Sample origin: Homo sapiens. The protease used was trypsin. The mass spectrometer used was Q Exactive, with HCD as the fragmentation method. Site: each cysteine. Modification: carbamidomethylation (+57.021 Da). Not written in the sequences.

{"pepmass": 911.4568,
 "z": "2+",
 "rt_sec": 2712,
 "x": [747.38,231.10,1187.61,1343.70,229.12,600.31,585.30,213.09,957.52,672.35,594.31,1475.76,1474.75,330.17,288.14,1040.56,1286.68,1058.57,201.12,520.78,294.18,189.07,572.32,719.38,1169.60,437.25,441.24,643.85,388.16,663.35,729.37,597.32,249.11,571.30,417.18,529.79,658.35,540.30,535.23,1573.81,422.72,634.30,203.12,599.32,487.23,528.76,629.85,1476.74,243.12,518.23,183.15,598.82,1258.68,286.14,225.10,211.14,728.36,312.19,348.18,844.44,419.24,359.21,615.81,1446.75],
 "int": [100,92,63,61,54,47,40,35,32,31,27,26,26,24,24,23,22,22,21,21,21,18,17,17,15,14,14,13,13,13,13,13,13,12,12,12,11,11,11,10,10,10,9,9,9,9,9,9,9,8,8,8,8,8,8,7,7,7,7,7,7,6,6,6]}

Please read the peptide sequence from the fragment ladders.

For the precursor at m/z 911.4568 in charge state 2+, the neutral mass is 1820.899 Da.

b ladder, read from the N-terminal end, beginning with a proton (1.007):
b? 437.25: +436.24 = an unassigned stretch
b? 600.31: +163.06 = Y
b? 747.38: +147.07 = F
b? 844.44: +97.06 = P
b? 957.52: +113.08 = L/I
b? 1058.57: +101.05 = T
b? 1187.61: +129.04 = E
b? 1286.68: +99.07 = V
b? 1343.70: +57.02 = G
b? 1474.75: +131.05 = M
b? 1573.81: +99.06 = V
Delta (MH+ - H2O - last b): 230.09 = a gap that could be E + T

Result: [436.24 Da]YFPLTEVGMV[230.09 Da], incomplete where a mass is shown. L = Leu or Ile.

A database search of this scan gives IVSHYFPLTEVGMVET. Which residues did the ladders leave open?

IVSH weighs 436.243, for the gap of 436.24.
ET weighs 230.090, for the gap of 230.09.
Calculated mass 1820.902 Da; observed 1820.899 Da.

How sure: almost certain
Explained peaks: b6 at 747.38 | y2-H2O at 231.10 | b10 at 1187.61 | b12 at 1343.70 | int EV at 229.12 | b5 at 600.31 | b10-H2O²⁺ at 585.30 | b8 at 957.52 | b12²⁺ at 672.35 | b10²⁺ at 594.31 | b13 M+1 at 1475.76 | b13 at 1474.75 | y3-H2O at 330.17 | int VGM at 288.14 | b9-H2O at 1040.56 | b11 at 1286.68 | b9 at 1058.57 | int EV-CO at 201.12 | b9-H2O²⁺ at 520.78 | int PLT-H2O at 294.18 | int GM at 189.07 | a5 at 572.32 | b10-H2O at 1169.60 | b4 at 437.25 | int PLTE at 441.24 | b11²⁺ at 643.85 | int SHY at 388.16 | b12-H2O²⁺ at 663.35 | b6-H2O at 729.37 | int PLTEVG at 597.32 | y2 at 249.11 | int EVGM at 417.18 | b9²⁺ at 529.79 | int PLTEV at 540.30 | int SHYF at 535.23 | b14 at 1573.81 | int VSHY at 487.23 | y5-H2O at 518.23 | int PL-CO at 183.15 | a11 at 1258.68 | int EVG at 286.14 | int SH at 225.10 | int PL at 211.14 | int PLT at 312.19 | y3 at 348.18 | b7 at 844.44 | b4-H2O at 419.24 | a13 at 1446.75